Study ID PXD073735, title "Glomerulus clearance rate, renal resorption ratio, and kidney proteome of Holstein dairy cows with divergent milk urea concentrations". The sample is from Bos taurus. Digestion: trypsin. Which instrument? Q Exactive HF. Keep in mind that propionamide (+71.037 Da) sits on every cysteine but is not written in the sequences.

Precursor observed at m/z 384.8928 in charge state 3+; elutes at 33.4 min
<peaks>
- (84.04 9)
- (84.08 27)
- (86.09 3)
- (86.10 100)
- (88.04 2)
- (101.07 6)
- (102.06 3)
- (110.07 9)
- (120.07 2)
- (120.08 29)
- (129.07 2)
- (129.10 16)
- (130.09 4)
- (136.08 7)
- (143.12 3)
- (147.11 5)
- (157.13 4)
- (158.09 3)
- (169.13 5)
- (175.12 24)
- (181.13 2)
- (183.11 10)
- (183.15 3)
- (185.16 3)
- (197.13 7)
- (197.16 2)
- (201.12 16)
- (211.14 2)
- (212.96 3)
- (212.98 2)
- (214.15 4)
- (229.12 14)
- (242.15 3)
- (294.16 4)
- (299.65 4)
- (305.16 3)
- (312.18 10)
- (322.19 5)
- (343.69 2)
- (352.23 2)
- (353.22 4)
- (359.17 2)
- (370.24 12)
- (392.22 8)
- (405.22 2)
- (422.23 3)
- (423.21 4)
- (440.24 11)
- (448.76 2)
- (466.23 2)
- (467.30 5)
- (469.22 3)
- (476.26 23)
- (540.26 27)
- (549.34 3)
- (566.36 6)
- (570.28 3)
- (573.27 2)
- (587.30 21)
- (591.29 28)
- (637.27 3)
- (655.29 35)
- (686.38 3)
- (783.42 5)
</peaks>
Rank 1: KQLPVFQHR, probability 99%
Modifications: none
Calculated monoisotopic mass: 1151.6564 Da
Explained intensity: 59%
Cleavages seen: 7 of 8
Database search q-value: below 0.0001
Protein's organism: Bos taurus
Precursor neutral mass: 1151.657 Da
Assigned peaks: 84.04 [immonium Q-NH3]; 84.08 [immonium K-NH3]; 86.10 [immonium L/I]; 101.07 [immonium Q]; 110.07 [immonium H]; 120.08 [b2-H2O++]; 158.09 [y1-NH3]; 169.13 [int(PV-CO)]; 175.12 [y1]; 183.15 [int(LP-CO)]; 197.13 [int(PV)]; 211.14 [int(LP)]; 214.15 [int(QL-CO)]; 242.15 [int(QL)]; 294.16 [y4++]; 312.18 [y2]; 343.69 [y5++]; 352.23 [b3-H2O]; 353.22 [b3-NH3]; 370.24 [b3]; 392.22 [y6++]; 422.23 [y3-H2O]; 423.21 [y3-NH3]; 440.24 [y3]; 448.76 [y7++]; 467.30 [b4]; 549.34 [b5-NH3]; 566.36 [b5]; 570.28 [y4-NH3]; 587.30 [y4]; 686.38 [y5]; 783.42 [y6]